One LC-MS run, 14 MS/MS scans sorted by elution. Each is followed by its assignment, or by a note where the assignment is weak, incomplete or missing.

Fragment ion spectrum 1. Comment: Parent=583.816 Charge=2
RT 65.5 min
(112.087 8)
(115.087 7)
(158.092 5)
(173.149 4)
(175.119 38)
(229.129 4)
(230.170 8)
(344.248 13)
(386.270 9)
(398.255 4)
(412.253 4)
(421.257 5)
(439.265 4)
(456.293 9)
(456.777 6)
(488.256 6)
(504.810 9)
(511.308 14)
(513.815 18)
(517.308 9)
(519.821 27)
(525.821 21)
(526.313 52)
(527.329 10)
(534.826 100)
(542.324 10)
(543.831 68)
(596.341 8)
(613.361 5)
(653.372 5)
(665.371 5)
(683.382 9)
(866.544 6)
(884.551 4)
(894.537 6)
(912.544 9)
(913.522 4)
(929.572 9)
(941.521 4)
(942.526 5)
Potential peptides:
1. (+229.16)-RSS(+79.97)APLAR - fair
2. (+229.16)-RS(+79.97)SAPLAR - speculative
Fragment annotation (top candidate):
(112.087 8) = imm(R-NH3)
(115.087 7) = ?
(158.092 5) = y1-NH3
(173.149 4) = ?
(175.119 38) = y1
(229.129 4) = y2-NH3
(230.170 8) = cleaved tag
(344.248 13) = ?
(386.270 9) = b1
(398.255 4) = ?
(412.253 4) = b6-H3PO4^2
(421.257 5) = ?
(439.265 4) = y4-NH3
(456.293 9) = y4
(456.777 6) = ?
(488.256 6) = b7-NH3^2
(504.810 9) = ?
(511.308 14) = ?
(513.815 18) = ?
(517.308 9) = ?
(519.821 27) = ?
(525.821 21) = ?
(526.313 52) = ?
(527.329 10) = y5
(534.826 100) = precursor-H3PO4^2
(542.324 10) = b3-H3PO4
(543.831 68) = ?
(596.341 8) = y6-H3PO4
(613.361 5) = b4-H3PO4
(653.372 5) = ?
(665.371 5) = ?
(683.382 9) = y7-H3PO4
(866.544 6) = ?
(884.551 4) = ?
(894.537 6) = b7-H3PO4
(912.544 9) = ?
(913.522 4) = ?
(929.572 9) = ?
(941.521 4) = ?
(942.526 5) = ?

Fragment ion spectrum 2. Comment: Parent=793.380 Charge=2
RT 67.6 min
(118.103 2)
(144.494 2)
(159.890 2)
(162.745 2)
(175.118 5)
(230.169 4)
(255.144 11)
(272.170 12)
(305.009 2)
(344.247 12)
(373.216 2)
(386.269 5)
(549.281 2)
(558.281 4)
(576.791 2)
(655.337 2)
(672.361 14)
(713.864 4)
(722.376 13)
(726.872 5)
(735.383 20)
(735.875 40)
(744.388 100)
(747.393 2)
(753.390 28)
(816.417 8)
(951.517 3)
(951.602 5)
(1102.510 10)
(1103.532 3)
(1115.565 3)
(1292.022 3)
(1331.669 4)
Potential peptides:
1. (+229.16)-RGGGDS(+79.97)TSVSTPR - fair
2. (+229.16)-RGGGDSTSVS(+79.97)TPR - speculative
3. (+229.16)-RGGGDSTS(+79.97)VSTPR - speculative
Fragment annotation (top candidate):
(118.103 2) = ?
(144.494 2) = ?
(159.890 2) = ?
(162.745 2) = ?
(175.118 5) = y1
(230.169 4) = cleaved tag
(255.144 11) = y2-NH3
(272.170 12) = y2
(305.009 2) = ?
(344.247 12) = ?
(373.216 2) = y3
(386.269 5) = b1
(549.281 2) = ?
(558.281 4) = b10-H3PO4^2
(576.791 2) = ?
(655.337 2) = b5-NH3
(672.361 14) = b5
(713.864 4) = ?
(722.376 13) = ?
(726.872 5) = ?
(735.383 20) = ?
(735.875 40) = ?
(744.388 100) = precursor-H3PO4^2
(747.393 2) = y7
(753.390 28) = ?
(816.417 8) = y8-H3PO4
(951.517 3) = ?
(951.602 5) = ?
(1102.510 10) = y12-H3PO4
(1103.532 3) = ?
(1115.565 3) = b10-H3PO4
(1292.022 3) = ?
(1331.669 4) = ?

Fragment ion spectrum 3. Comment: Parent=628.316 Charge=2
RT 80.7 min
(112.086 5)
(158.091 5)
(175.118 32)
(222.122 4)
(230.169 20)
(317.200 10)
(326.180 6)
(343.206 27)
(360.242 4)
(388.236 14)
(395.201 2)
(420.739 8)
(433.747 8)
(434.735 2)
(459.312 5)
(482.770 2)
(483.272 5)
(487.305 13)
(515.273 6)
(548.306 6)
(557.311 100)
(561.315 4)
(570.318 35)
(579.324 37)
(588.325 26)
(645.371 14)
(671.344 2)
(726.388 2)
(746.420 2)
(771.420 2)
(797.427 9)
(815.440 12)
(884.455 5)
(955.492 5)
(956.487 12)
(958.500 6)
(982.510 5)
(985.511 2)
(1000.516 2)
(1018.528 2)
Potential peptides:
1. (+229.16)-SAVTGTS(+79.97)PAR - firm
Fragment annotation:
(112.086 5) = imm(R-NH3)
(158.091 5) = y1-NH3
(175.118 32) = y1
(222.122 4) = ?
(230.169 20) = cleaved tag
(317.200 10) = b1
(326.180 6) = y3-NH3
(343.206 27) = y3
(360.242 4) = a2
(388.236 14) = b2
(395.201 2) = ?
(420.739 8) = ?
(433.747 8) = ?
(434.735 2) = ?
(459.312 5) = a3
(482.770 2) = ?
(483.272 5) = ?
(487.305 13) = b3
(515.273 6) = ?
(548.306 6) = ?
(557.311 100) = ?
(561.315 4) = ?
(570.318 35) = ?
(579.324 37) = precursor-H3PO4^2
(588.325 26) = ?
(645.371 14) = b5
(671.344 2) = y7-H3PO4
(726.388 2) = ?
(746.420 2) = b6
(771.420 2) = ?
(797.427 9) = ?
(815.440 12) = b7-H3PO4
(884.455 5) = ?
(955.492 5) = ?
(956.487 12) = ?
(958.500 6) = ?
(982.510 5) = ?
(985.511 2) = ?
(1000.516 2) = ?
(1018.528 2) = ?

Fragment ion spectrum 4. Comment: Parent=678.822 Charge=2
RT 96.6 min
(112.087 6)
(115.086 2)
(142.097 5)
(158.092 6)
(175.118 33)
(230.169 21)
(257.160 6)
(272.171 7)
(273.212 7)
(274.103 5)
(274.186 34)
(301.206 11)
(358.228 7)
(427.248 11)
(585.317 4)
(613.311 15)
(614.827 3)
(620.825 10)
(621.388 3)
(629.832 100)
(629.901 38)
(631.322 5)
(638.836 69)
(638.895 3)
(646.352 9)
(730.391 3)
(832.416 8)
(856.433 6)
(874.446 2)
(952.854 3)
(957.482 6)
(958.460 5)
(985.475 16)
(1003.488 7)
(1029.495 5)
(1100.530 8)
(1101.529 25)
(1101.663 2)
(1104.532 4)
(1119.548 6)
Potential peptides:
1. (+229.16)-AGS(+79.97)GEVSGEVR - firm
Fragment annotation:
(112.087 6) = imm(R-NH3)
(115.086 2) = ?
(142.097 5) = ?
(158.092 6) = y1-NH3
(175.118 33) = y1
(230.169 21) = cleaved tag
(257.160 6) = y2-NH3
(272.171 7) = ?
(273.212 7) = a1
(274.103 5) = internal-SGE
(274.186 34) = y2
(301.206 11) = b1
(358.228 7) = b2
(427.248 11) = b3-H3PO4
(585.317 4) = ?
(613.311 15) = b5-H3PO4
(614.827 3) = ?
(620.825 10) = ?
(621.388 3) = ?
(629.832 100) = precursor-H3PO4^2
(629.901 38) = ?
(631.322 5) = ?
(638.836 69) = ?
(638.895 3) = ?
(646.352 9) = y6
(730.391 3) = ?
(832.416 8) = y8
(856.433 6) = b8-H3PO4
(874.446 2) = ?
(952.854 3) = ?
(957.482 6) = ?
(958.460 5) = y10-H3PO4
(985.475 16) = b9-H3PO4
(1003.488 7) = ?
(1029.495 5) = ?
(1100.530 8) = ?
(1101.529 25) = ?
(1101.663 2) = ?
(1104.532 4) = ?
(1119.548 6) = ?

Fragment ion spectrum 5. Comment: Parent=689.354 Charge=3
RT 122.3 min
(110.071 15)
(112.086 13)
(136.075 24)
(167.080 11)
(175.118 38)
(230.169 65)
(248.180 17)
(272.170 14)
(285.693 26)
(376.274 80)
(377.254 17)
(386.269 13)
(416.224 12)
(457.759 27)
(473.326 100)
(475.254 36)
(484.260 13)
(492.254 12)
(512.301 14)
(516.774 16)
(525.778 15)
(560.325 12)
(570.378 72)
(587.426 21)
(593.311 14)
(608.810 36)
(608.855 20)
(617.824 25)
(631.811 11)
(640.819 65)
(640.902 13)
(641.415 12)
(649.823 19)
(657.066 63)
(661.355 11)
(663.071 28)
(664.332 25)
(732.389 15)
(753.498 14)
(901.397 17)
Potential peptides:
1. (+229.16)-RPSGAGPDT(+79.97)YNAPPK(+229.16) - good
2. (+229.16)-RPS(+79.97)GAGPDTYNAPPK(+229.16) - speculative
Fragment annotation (top candidate):
(110.071 15) = ?
(112.086 13) = imm(R-NH3)
(136.075 24) = imm(Y)
(167.080 11) = ?
(175.118 38) = ?
(230.169 65) = cleaved tag
(248.180 17) = ?
(272.170 14) = ?
(285.693 26) = y3^2
(376.274 80) = y1
(377.254 17) = ?
(386.269 13) = b1
(416.224 12) = ?
(457.759 27) = ?
(473.326 100) = y2
(475.254 36) = b8-H2O^2
(484.260 13) = b8^2
(492.254 12) = ?
(512.301 14) = ?
(516.774 16) = ?
(525.778 15) = b9-H3PO4^2
(560.325 12) = ?
(570.378 72) = y3
(587.426 21) = ?
(593.311 14) = ?
(608.810 36) = ?
(608.855 20) = ?
(617.824 25) = ?
(631.811 11) = ?
(640.819 65) = ?
(640.902 13) = ?
(641.415 12) = y4
(649.823 19) = ?
(657.066 63) = ?
(661.355 11) = ?
(663.071 28) = ?
(664.332 25) = b11-H3PO4^2
(732.389 15) = ?
(753.498 14) = ?
(901.397 17) = ?

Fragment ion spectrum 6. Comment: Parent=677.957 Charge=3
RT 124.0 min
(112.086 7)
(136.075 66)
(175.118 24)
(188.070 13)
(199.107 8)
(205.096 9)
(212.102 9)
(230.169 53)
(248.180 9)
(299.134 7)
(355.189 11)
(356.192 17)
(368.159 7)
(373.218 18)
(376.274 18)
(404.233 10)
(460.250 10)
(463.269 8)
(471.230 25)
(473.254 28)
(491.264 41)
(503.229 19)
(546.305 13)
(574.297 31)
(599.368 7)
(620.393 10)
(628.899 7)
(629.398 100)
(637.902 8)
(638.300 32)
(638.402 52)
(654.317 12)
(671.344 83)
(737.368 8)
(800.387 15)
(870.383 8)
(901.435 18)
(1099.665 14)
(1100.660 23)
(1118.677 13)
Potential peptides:
1. (+229.16)-SSSM(+15.99)YS(+79.97)YTEPNSPTR - fair
2. (+229.16)-SSSM(+15.99)YSY(+79.97)TEPNSPTR - speculative
Fragment annotation (top candidate):
(112.086 7) = imm(R-NH3)
(136.075 66) = imm(Y)
(175.118 24) = y1
(188.070 13) = ?
(199.107 8) = internal-PT
(205.096 9) = ?
(212.102 9) = internal-PN
(230.169 53) = cleaved tag
(248.180 9) = ?
(299.134 7) = internal-PNS
(355.189 11) = ?
(356.192 17) = y3-NH3
(368.159 7) = ?
(373.218 18) = y3
(376.274 18) = ?
(404.233 10) = b2
(460.250 10) = y4
(463.269 8) = a3
(471.230 25) = ?
(473.254 28) = b3-H2O
(491.264 41) = b3
(503.229 19) = ?
(546.305 13) = ?
(574.297 31) = y5
(599.368 7) = ?
(620.393 10) = ?
(628.899 7) = ?
(629.398 100) = ?
(637.902 8) = ?
(638.300 32) = b4
(638.402 52) = ?
(654.317 12) = y6-NH3
(671.344 83) = y6
(737.368 8) = b5-CH4SO
(800.387 15) = y7
(870.383 8) = b6-H3PO4
(901.435 18) = y8
(1099.665 14) = ?
(1100.660 23) = ?
(1118.677 13) = ?

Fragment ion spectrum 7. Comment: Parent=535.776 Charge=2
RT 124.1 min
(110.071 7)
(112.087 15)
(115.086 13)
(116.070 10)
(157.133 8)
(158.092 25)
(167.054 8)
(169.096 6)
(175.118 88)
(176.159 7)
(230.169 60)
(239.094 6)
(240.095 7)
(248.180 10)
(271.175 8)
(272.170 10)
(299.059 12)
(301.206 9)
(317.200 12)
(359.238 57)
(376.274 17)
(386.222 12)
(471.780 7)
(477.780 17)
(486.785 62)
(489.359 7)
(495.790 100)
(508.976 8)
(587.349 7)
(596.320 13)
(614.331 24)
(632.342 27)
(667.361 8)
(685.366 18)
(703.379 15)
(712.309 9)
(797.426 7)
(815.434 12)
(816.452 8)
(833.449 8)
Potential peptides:
1. (+229.16)-SS(+79.97)IDAIR - good
Fragment annotation:
(110.071 7) = ?
(112.087 15) = imm(R-NH3)
(115.086 13) = ?
(116.070 10) = ?
(157.133 8) = ?
(158.092 25) = y1-NH3
(167.054 8) = ?
(169.096 6) = ?
(175.118 88) = y1
(176.159 7) = ?
(230.169 60) = cleaved tag
(239.094 6) = ?
(240.095 7) = ?
(248.180 10) = ?
(271.175 8) = y2-NH3
(272.170 10) = ?
(299.059 12) = ?
(301.206 9) = ?
(317.200 12) = b1
(359.238 57) = y3
(376.274 17) = ?
(386.222 12) = b2-H3PO4
(471.780 7) = ?
(477.780 17) = ?
(486.785 62) = precursor-H3PO4^2
(489.359 7) = ?
(495.790 100) = ?
(508.976 8) = ?
(587.349 7) = y5
(596.320 13) = ?
(614.331 24) = b4-H3PO4
(632.342 27) = ?
(667.361 8) = ?
(685.366 18) = b5-H3PO4
(703.379 15) = ?
(712.309 9) = b4
(797.426 7) = ?
(815.434 12) = ?
(816.452 8) = ?
(833.449 8) = ?

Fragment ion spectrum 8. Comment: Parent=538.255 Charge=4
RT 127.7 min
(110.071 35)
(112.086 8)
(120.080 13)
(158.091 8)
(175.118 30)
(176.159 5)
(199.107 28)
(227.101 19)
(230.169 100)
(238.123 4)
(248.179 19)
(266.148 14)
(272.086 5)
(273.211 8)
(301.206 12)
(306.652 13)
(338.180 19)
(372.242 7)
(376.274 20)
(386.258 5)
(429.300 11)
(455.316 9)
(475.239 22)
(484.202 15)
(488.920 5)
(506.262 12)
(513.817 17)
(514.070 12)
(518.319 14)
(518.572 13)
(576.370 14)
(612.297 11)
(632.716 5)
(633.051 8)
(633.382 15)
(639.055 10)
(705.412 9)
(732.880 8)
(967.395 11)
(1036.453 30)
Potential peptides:
1. (+42.01)-ATPEFAK(+229.16)PS(+79.97)EEHHYR - good
Fragment annotation:
(110.071 35) = imm(H)
(112.086 8) = imm(R-NH3)
(120.080 13) = imm(F)
(158.091 8) = y1-NH3
(175.118 30) = y1
(176.159 5) = ?
(199.107 28) = ?
(227.101 19) = ?
(230.169 100) = cleaved tag
(238.123 4) = y3^2
(248.179 19) = ?
(266.148 14) = ?
(272.086 5) = ?
(273.211 8) = ?
(301.206 12) = ?
(306.652 13) = y4^2
(338.180 19) = y2
(372.242 7) = ?
(376.274 20) = ?
(386.258 5) = ?
(429.300 11) = ?
(455.316 9) = ?
(475.239 22) = y3
(484.202 15) = ?
(488.920 5) = ?
(506.262 12) = ?
(513.817 17) = ?
(514.070 12) = ?
(518.319 14) = ?
(518.572 13) = ?
(576.370 14) = internal-FAK(+229.16)
(612.297 11) = y4
(632.716 5) = ?
(633.051 8) = ?
(633.382 15) = ?
(639.055 10) = ?
(705.412 9) = internal-EFAK(+229.16)
(732.880 8) = y10-H3PO4^2
(967.395 11) = ?
(1036.453 30) = y8-H3PO4

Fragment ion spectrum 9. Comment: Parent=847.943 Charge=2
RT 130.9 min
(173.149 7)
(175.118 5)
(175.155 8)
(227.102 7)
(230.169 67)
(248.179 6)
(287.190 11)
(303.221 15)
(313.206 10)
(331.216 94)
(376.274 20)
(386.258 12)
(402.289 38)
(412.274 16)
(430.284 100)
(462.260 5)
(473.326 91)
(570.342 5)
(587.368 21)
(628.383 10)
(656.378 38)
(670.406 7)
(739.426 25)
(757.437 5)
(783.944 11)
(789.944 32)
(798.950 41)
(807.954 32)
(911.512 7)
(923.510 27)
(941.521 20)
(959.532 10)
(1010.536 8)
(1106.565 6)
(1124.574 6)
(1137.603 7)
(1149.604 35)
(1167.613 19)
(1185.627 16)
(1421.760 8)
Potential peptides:
1. (+229.16)-TVPEPSST(+79.97)NPK(+229.16) - fair
2. (+229.16)-TVPEPSS(+79.97)TNPK(+229.16) - speculative
3. (+229.16)-TVPEPS(+79.97)STNPK(+229.16) - speculative
Fragment annotation (top candidate):
(173.149 7) = ?
(175.118 5) = ?
(175.155 8) = ?
(227.102 7) = internal-PE
(230.169 67) = cleaved tag
(248.179 6) = ?
(287.190 11) = ?
(303.221 15) = a1
(313.206 10) = ?
(331.216 94) = b1
(376.274 20) = y1
(386.258 12) = ?
(402.289 38) = a2
(412.274 16) = b2-H2O
(430.284 100) = b2
(462.260 5) = ?
(473.326 91) = y2
(570.342 5) = y3-NH3
(587.368 21) = y3
(628.383 10) = a4
(656.378 38) = b4
(670.406 7) = y4-H3PO4
(739.426 25) = ?
(757.437 5) = y5-H3PO4
(783.944 11) = ?
(789.944 32) = ?
(798.950 41) = precursor-H3PO4^2
(807.954 32) = ?
(911.512 7) = ?
(923.510 27) = ?
(941.521 20) = y7-H3PO4
(959.532 10) = ?
(1010.536 8) = b8-H3PO4
(1106.565 6) = ?
(1124.574 6) = b9-H3PO4
(1137.603 7) = ?
(1149.604 35) = ?
(1167.613 19) = y9-H3PO4
(1185.627 16) = ?
(1421.760 8) = ?

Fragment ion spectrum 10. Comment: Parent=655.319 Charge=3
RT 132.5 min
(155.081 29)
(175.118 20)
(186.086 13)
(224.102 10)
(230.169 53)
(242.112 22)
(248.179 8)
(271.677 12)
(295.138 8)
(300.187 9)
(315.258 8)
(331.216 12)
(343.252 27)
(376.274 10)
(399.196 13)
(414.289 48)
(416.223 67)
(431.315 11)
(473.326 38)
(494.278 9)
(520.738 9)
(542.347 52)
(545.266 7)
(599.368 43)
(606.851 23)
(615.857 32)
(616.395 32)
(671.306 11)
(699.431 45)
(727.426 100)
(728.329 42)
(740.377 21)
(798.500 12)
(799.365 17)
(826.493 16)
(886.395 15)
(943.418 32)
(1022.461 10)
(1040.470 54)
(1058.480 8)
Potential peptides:
1. (+229.16)-LAQGQVPGSAGGS(+79.97)EPGSR - firm
Fragment annotation:
(155.081 29) = internal-PG
(175.118 20) = y1
(186.086 13) = internal-QG
(224.102 10) = internal-PGS-H2O
(230.169 53) = cleaved tag
(242.112 22) = internal-PGS
(248.179 8) = ?
(271.677 12) = ?
(295.138 8) = ?
(300.187 9) = ?
(315.258 8) = a1
(331.216 12) = ?
(343.252 27) = b1
(376.274 10) = ?
(399.196 13) = y4-NH3
(414.289 48) = b2
(416.223 67) = y4
(431.315 11) = ?
(473.326 38) = ?
(494.278 9) = ?
(520.738 9) = y12-H3PO4^2
(542.347 52) = b3
(545.266 7) = y5
(599.368 43) = b4
(606.851 23) = ?
(615.857 32) = ?
(616.395 32) = ?
(671.306 11) = y7-H3PO4
(699.431 45) = a5
(727.426 100) = b5
(728.329 42) = y8-H3PO4
(740.377 21) = ?
(798.500 12) = a6
(799.365 17) = y9-H3PO4
(826.493 16) = b6
(886.395 15) = y10-H3PO4
(943.418 32) = y11-H3PO4
(1022.461 10) = ?
(1040.470 54) = y12-H3PO4
(1058.480 8) = ?

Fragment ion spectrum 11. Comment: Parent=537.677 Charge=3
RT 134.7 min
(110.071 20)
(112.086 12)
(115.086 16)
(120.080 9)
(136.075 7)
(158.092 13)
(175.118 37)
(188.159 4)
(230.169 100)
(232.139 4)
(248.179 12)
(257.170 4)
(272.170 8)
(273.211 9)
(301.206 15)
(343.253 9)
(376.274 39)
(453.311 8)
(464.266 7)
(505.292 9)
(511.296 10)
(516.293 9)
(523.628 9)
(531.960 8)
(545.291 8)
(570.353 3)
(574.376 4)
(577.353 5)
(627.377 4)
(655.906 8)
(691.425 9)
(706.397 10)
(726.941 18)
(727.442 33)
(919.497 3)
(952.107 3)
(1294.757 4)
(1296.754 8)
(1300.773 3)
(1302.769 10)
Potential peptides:
1. (+229.16)-AYLEATK(+229.16)K(+229.16) - firm
Fragment annotation:
(110.071 20) = ?
(112.086 12) = ?
(115.086 16) = ?
(120.080 9) = ?
(136.075 7) = imm(Y)
(158.092 13) = ?
(175.118 37) = ?
(188.159 4) = ?
(230.169 100) = cleaved tag
(232.139 4) = ?
(248.179 12) = ?
(257.170 4) = ?
(272.170 8) = ?
(273.211 9) = a1
(301.206 15) = b1
(343.253 9) = ?
(376.274 39) = y1
(453.311 8) = y4^2
(464.266 7) = b2
(505.292 9) = ?
(511.296 10) = ?
(516.293 9) = ?
(523.628 9) = ?
(531.960 8) = ?
(545.291 8) = ?
(570.353 3) = ?
(574.376 4) = y6^2
(577.353 5) = b3
(627.377 4) = ?
(655.906 8) = y7^2
(691.425 9) = ?
(706.397 10) = b4
(726.941 18) = ?
(727.442 33) = ?
(919.497 3) = ?
(952.107 3) = ?
(1294.757 4) = ?
(1296.754 8) = ?
(1300.773 3) = ?
(1302.769 10) = ?

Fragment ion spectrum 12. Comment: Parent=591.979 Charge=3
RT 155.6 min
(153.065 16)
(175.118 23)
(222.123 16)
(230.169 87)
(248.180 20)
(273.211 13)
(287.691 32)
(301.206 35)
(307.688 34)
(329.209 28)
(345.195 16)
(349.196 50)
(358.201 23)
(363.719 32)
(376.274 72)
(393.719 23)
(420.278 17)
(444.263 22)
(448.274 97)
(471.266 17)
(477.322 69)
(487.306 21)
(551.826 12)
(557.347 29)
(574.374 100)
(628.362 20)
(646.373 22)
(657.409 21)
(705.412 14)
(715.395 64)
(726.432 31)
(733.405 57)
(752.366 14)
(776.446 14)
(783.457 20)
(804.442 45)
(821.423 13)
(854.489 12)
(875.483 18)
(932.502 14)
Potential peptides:
1. (+229.16)-AFPTSAAGST(+79.97)PTK(+229.16) - good
Fragment annotation:
(153.065 16) = ?
(175.118 23) = ?
(222.123 16) = ?
(230.169 87) = cleaved tag
(248.180 20) = ?
(273.211 13) = a1
(287.691 32) = y3^2
(301.206 35) = b1
(307.688 34) = ?
(329.209 28) = y4-H3PO4^2
(345.195 16) = ?
(349.196 50) = ?
(358.201 23) = ?
(363.719 32) = ?
(376.274 72) = y1
(393.719 23) = ?
(420.278 17) = a2
(444.263 22) = ?
(448.274 97) = b2
(471.266 17) = ?
(477.322 69) = y2
(487.306 21) = ?
(551.826 12) = ?
(557.347 29) = y3-NH3
(574.374 100) = y3
(628.362 20) = b4-H2O
(646.373 22) = b4
(657.409 21) = y4-H3PO4
(705.412 14) = a5
(715.395 64) = b5-H2O
(726.432 31) = ?
(733.405 57) = b5
(752.366 14) = ?
(776.446 14) = a6
(783.457 20) = ?
(804.442 45) = b6
(821.423 13) = ?
(854.489 12) = ?
(875.483 18) = b7
(932.502 14) = b8

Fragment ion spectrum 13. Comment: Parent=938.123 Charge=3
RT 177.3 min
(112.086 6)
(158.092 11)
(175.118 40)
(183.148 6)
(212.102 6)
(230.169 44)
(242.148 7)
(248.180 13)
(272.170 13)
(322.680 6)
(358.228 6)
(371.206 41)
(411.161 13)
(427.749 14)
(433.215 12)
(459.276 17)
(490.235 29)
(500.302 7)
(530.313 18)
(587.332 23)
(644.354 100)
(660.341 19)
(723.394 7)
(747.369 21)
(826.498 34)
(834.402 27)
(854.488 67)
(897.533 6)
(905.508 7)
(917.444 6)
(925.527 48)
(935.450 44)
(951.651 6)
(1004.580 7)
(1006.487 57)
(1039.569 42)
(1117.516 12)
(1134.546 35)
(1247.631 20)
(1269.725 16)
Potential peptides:
1. (+229.16)-AGTAGGPLANSS(+79.97)GSGALQATSSGLGGGGSR - tentative
2. (+229.16)-AGTAGGPLANSSGS(+79.97)GALQATSSGLGGGGSR - speculative
3. (+229.16)-AGTAGGPLANS(+79.97)SGSGALQATSSGLGGGGSR - speculative
Fragment annotation (top candidate):
(112.086 6) = imm(R-NH3)
(158.092 11) = y1-NH3
(175.118 40) = y1
(183.148 6) = ?
(212.102 6) = internal-GGP
(230.169 44) = cleaved tag
(242.148 7) = internal-LQ
(248.180 13) = ?
(272.170 13) = ?
(322.680 6) = ?
(358.228 6) = b2
(371.206 41) = ?
(411.161 13) = ?
(427.749 14) = ?
(433.215 12) = y5
(459.276 17) = b3
(490.235 29) = y6
(500.302 7) = ?
(530.313 18) = b4
(587.332 23) = b5
(644.354 100) = b6
(660.341 19) = y8
(723.394 7) = b7-H2O
(747.369 21) = y9
(826.498 34) = a8
(834.402 27) = y10
(854.488 67) = b8
(897.533 6) = a9
(905.508 7) = ?
(917.444 6) = y11-H2O
(925.527 48) = b9
(935.450 44) = y11
(951.651 6) = ?
(1004.580 7) = ?
(1006.487 57) = y12
(1039.569 42) = b10
(1117.516 12) = y13-NH3
(1134.546 35) = y13
(1247.631 20) = y14
(1269.725 16) = ?

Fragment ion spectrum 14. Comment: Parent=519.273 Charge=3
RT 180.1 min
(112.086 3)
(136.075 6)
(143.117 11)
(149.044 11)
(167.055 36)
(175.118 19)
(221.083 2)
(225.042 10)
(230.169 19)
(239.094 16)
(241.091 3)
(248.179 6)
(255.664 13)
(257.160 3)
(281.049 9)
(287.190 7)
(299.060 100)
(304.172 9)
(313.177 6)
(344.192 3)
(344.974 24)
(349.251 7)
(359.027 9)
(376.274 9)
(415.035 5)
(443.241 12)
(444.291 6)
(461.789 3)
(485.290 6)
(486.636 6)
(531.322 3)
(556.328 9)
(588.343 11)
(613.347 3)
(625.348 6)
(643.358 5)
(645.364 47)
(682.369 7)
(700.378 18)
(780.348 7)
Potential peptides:
1. (+229.16)-GSS(+79.97)LSGLGGSGLVR - tentative
2. (+229.16)-GS(+79.97)SLSGLGGSGLVR - speculative
3. (+229.16)-GSSLS(+79.97)GLGGSGLVR - speculative
Fragment annotation (top candidate):
(112.086 3) = imm(R-NH3)
(136.075 6) = ?
(143.117 11) = ?
(149.044 11) = ?
(167.055 36) = ?
(175.118 19) = y1
(221.083 2) = ?
(225.042 10) = ?
(230.169 19) = cleaved tag
(239.094 16) = ?
(241.091 3) = ?
(248.179 6) = ?
(255.664 13) = ?
(257.160 3) = y2-NH3
(281.049 9) = ?
(287.190 7) = b1
(299.060 100) = ?
(304.172 9) = ?
(313.177 6) = ?
(344.192 3) = ?
(344.974 24) = ?
(349.251 7) = ?
(359.027 9) = ?
(376.274 9) = ?
(415.035 5) = ?
(443.241 12) = b3-H3PO4
(444.291 6) = y4
(461.789 3) = ?
(485.290 6) = ?
(486.636 6) = ?
(531.322 3) = y5
(556.328 9) = b4-H3PO4
(588.343 11) = y6
(613.347 3) = ?
(625.348 6) = ?
(643.358 5) = b5-H3PO4
(645.364 47) = y7
(682.369 7) = ?
(700.378 18) = b6-H3PO4
(780.348 7) = b6-H2O

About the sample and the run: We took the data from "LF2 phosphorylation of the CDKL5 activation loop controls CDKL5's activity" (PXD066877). Species: Chlamydomonas reinhardtii. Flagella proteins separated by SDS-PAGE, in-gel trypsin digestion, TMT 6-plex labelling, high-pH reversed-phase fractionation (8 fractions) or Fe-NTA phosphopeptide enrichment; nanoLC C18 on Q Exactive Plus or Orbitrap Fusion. Sample details: method: TMT 6-plex, Q Exactive Plus. The digestion used trypsin. Fragmentation was done with HCD.